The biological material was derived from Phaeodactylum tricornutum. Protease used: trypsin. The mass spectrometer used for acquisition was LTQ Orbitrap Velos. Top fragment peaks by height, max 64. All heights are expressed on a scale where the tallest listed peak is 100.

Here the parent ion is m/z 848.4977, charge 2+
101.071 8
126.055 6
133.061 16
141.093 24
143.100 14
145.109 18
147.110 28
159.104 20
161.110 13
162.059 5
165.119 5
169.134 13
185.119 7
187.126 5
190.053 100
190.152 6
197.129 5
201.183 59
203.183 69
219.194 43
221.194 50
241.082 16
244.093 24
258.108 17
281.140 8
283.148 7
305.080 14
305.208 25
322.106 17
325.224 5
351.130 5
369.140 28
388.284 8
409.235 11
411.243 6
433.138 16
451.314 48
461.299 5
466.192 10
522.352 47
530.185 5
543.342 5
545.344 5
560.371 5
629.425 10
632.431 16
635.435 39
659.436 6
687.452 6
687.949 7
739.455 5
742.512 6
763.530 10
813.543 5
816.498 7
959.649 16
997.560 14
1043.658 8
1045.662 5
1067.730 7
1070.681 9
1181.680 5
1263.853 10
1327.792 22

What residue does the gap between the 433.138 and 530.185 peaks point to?
The match is proline (P): gap 97.047, residue mass 97.053.

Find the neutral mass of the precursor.
Mass (neutral) 1694.981 Da, computed as (m/z − 1.00728) × 2.

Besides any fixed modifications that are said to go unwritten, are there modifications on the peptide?
Yes: acetylation on the N-terminus, oxidation on M1, an iTRAQ 8-plex tag on K6 and an iTRAQ 8-plex tag on K9.

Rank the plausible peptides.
{"[Acetyl]-M[Oxidation]DQPVK[iTRAQ8plex]LAK[iTRAQ8plex]": "almost certain, 99%"}

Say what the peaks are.
190.053 is b(1), 451.314 is y(1), 522.352 is y(2), 635.435 is y(3), 369.140 is b(3)-CH4SO, 305.208 is whole tag, 632.431 is y(6)++, 241.082 is b(2)-CH4SO, 433.138 is b(3), 305.080 is b(2), 997.560 is b(6)-CH4SO, 1263.853 is y(6), 466.192 is b(4)-CH4SO, 629.425 is int(PVK[iTRAQ8plex]), 101.071 is imm. Q, 687.949 is y(7)-NH3++, 816.498 is precursor-CH4SO++, 1067.730 is y(4), 742.512 is int(PVK[iTRAQ8plex]L), 530.185 is b(4), 1181.680 is b(8)-CH4SO, 162.059 is a(1), 813.543 is int(PVK[iTRAQ8plex]LA)